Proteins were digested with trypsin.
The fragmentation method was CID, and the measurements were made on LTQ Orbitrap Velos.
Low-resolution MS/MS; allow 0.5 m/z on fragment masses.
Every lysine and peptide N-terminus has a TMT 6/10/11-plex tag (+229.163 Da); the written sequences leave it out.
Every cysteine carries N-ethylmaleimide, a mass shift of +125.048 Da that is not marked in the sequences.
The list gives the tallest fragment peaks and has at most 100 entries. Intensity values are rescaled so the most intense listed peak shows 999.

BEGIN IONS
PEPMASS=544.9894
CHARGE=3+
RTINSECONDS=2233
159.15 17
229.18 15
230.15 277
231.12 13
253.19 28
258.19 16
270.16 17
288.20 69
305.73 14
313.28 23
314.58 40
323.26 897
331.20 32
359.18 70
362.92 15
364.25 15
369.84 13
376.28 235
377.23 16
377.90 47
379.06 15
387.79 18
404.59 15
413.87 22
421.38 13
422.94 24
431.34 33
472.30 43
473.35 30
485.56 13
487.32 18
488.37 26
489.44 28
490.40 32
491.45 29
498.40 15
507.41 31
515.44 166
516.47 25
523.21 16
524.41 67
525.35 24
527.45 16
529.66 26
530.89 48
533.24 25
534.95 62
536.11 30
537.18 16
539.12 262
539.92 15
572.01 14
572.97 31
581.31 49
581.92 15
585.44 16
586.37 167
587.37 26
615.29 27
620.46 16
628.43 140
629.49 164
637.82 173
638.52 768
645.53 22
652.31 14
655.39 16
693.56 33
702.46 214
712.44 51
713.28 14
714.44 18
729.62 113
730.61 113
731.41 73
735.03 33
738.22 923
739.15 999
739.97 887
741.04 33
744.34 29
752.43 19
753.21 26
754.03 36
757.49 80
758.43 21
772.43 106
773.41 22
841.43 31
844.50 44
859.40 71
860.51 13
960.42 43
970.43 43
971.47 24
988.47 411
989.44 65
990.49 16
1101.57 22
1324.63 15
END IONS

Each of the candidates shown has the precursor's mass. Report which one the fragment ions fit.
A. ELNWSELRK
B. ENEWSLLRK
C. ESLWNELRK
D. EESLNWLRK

Answer: A
Matching the b and y ions to the spectrum gives 16 for A, 13 for B, 10 for C and 12 for D.

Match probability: 0.99
Peaks accounted for: {"323.26": "y3^2+", "988.47": "b6", "539.12": "precursor-H2O^3+", "376.28": "y1", "637.82": "y8^2+", "586.37": "b3", "515.44": "y6-H2O^2+ or y2-NH3", "629.49": "b8^2+", "628.43": "y3-NH3", "772.43": "b4", "757.49": "y4-NH3", "859.40": "b5", "359.18": "b1", "524.41": "y6^2+", "989.44": "b6 13C", "581.31": "y7^2+", "844.50": "y5-NH3", "970.43": "b6-H2O", "472.30": "b2", "431.34": "y5^2+", "331.20": "a1", "841.43": "b5-H2O", "587.37": "b3 13C", "1101.57": "b7", "645.53": "y3", "773.41": "b4 13C", "758.43": "y4-NH3 13C", "377.23": "y1 13C", "860.51": "b5 13C"}